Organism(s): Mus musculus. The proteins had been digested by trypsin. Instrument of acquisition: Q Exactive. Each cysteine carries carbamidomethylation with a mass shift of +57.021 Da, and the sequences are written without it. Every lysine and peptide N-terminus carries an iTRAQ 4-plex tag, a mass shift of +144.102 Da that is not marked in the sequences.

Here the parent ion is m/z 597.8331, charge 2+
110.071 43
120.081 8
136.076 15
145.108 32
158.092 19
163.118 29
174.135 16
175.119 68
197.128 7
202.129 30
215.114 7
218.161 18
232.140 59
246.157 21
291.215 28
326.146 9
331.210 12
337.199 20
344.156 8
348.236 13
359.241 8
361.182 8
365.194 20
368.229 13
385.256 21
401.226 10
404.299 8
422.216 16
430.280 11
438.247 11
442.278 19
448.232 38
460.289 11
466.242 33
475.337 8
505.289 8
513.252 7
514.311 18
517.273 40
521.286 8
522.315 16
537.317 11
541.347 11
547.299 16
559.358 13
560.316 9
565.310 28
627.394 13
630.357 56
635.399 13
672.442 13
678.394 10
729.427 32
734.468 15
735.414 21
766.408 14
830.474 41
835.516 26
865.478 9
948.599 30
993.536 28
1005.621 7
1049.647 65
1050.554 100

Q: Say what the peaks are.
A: immonium Y 136.076, whole tag 145.108, y1-NH3 158.092, a1 174.135, y1 175.119, b1 202.129, y2-NH3 215.114, y2 232.140, a2 337.199, y3-NH3 344.156, y3 361.182, b2 365.194, a3 438.247, b3-H2O 448.232, b3 466.242, y5 517.273, a4 537.317, b4-H2O 547.299, b4 565.310, y6 630.357, b5 678.394, y7 729.427, b6 735.414, y8 830.474, y9 993.536

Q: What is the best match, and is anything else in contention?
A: GYTVLGVEGR
Estimated confidence: 99%
Not ruled out: none in contention